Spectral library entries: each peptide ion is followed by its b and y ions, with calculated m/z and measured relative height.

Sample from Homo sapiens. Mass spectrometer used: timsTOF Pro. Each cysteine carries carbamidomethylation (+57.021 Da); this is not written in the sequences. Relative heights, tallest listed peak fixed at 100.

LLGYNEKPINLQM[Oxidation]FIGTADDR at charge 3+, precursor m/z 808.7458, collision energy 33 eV
227.175	36 b_2
284.197	34 b_3
290.146	28 y_2
476.210	33 y_4
521.237	79 y_9++
561.303	19 b_5
571.814	65 b_10++
577.258	53 y_5
585.266	46 y_10++
628.356	46 b_11++
634.279	100 y_6
690.346	41 b_6
692.385	90 b_12++
698.830	25 y_12++
747.363	70 y_7
765.903	72 b_13++
803.898	30 y_14++
818.441	16 b_7
839.437	36 b_14++
867.946	21 y_15++
894.432	23 y_8
895.979	21 b_15++
932.467	50 y_16++
975.014	58 b_17++
989.489	38 y_17++
1028.578	33 b_9
1041.467	36 y_9
1068.046	30 b_19++
1071.020	30 y_18++
1099.531	83 y_19++
1142.620	22 b_10
1156.073	34 y_20++
1169.526	36 y_10
1255.704	23 b_11
1677.867	42 b_14

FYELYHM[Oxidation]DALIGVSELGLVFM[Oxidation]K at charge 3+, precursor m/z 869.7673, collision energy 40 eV
412.241	75 y_7++
441.217	49 y_3
540.285	34 y_4
553.266	44 b_4
558.229	62 b_8++
593.747	100 b_9++
650.289	66 b_10++
653.369	59 y_5
710.391	80 y_6
711.407	35 y_13++
735.342	83 b_12++
784.876	65 b_13++
823.475	18 y_7
952.517	20 y_8
1039.549	25 y_9
1138.618	21 y_10
1149.081	39 y_20++
1186.487	21 b_9
1195.639	45 y_11
1299.571	22 b_10

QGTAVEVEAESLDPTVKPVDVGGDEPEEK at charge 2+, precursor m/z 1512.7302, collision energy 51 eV
631.293	78 y_5
814.394	100 b_8
860.363	37 y_8
1074.459	56 y_10
1214.590	58 b_12
1695.844	20 y_16

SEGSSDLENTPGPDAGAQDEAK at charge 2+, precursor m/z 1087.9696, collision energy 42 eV
462.219	100 y_4
563.194	93 b_6
590.278	30 y_5
661.315	78 y_6
676.278	28 b_7
718.337	70 y_7
789.374	28 y_8
805.321	87 b_8
919.364	47 b_9
1001.453	79 y_10
1020.412	16 b_10
1058.475	42 y_11
1117.464	53 b_11
1155.528	42 y_12
1256.575	78 y_13
1370.618	42 y_14
1612.745	41 y_16

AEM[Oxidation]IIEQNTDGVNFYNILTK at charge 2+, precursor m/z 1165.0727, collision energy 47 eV
348.122	50 b_3
361.245	60 y_3
461.206	62 b_4
474.329	23 y_4
574.291	68 b_5
588.372	100 y_5
703.333	57 b_6
751.435	61 y_6
831.392	45 b_7
898.503	40 y_7
1012.546	86 y_8
1046.482	67 b_9
1111.615	50 y_9
1161.509	76 b_10
1168.636	73 y_10
1218.531	12 b_11
1283.663	62 y_11
1317.599	51 b_12
1384.711	12 y_12
1498.754	14 y_13

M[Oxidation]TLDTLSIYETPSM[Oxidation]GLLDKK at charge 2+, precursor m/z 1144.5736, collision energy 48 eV
275.208	67 y_2
362.174	52 b_3
390.235	44 y_3
477.201	57 b_4
503.319	53 y_4
578.249	72 b_5
616.403	26 y_5
673.424	50 y_6
691.333	100 b_6
778.365	45 b_7
891.449	47 b_8
907.492	63 y_8
1004.544	36 y_9
1105.592	24 y_10
1234.635	56 y_11
1284.603	82 b_11
1397.698	9 y_12

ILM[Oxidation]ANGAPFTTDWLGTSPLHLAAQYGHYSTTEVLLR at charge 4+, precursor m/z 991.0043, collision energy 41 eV
374.211	11 b_3
445.248	31 b_4
559.291	53 b_5
609.828	65 y_10++
616.312	51 b_6
687.349	78 b_7
719.870	96 y_12++
854.936	56 y_15++
918.525	41 y_8
980.008	44 y_17++
1036.550	57 y_18++
1085.076	100 y_19++
1264.169	65 y_23++
1275.669	26 y_11
1465.246	55 y_26++

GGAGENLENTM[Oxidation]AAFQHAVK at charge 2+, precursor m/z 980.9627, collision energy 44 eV
246.181	100 y_2
317.218	40 y_3
454.277	52 y_4
486.194	70 b_6
582.336	39 y_5
599.278	69 b_7
728.321	81 b_8
729.404	27 y_6
800.441	37 y_7
842.364	10 b_9
871.478	69 y_8
943.412	73 b_10
1018.514	17 y_9
1119.562	8 y_10
1232.521	35 b_13
1233.604	25 y_11
1362.647	30 y_12

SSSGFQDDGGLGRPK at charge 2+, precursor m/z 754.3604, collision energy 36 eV
244.166	89 y_2
262.103	100 b_3
457.288	83 y_4
627.394	71 y_6
684.415	73 y_7
799.442	75 y_8
914.469	92 y_9
1042.528	32 y_10
1051.433	39 b_11
1108.454	13 b_12
1189.596	13 y_11
1246.617	51 y_12
1333.650	57 y_13

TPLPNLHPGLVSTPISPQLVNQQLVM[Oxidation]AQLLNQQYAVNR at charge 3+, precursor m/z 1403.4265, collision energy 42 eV
289.162	60 y_2
388.230	70 y_3
812.956	45 b_16++
878.448	56 y_7
992.491	28 y_8
1031.588	51 b_20++
1074.055	66 y_18++
1139.657	24 b_11
1216.668	44 b_23++
1218.659	74 y_10
1273.210	48 b_24++
1292.687	100 y_22++
1346.718	42 y_11
1392.745	93 y_24++
1396.262	67 b_26++
1441.271	43 y_25++

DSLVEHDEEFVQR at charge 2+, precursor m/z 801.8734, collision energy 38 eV
316.150	58 b_3
678.357	79 y_5
681.320	15 b_6
807.400	92 y_6
922.427	14 y_7
925.390	100 b_8
1054.432	95 b_9
1188.528	32 y_9

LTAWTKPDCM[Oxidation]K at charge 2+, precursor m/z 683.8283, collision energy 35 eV
454.179	62 y_3
472.255	51 b_4
573.303	44 b_5
666.259	72 y_5
701.398	40 b_6
794.354	100 y_6
895.401	71 y_7
913.478	22 b_8
1073.508	29 b_9
1081.480	21 y_8
1152.518	61 y_9
1220.544	39 b_10
1253.565	24 y_10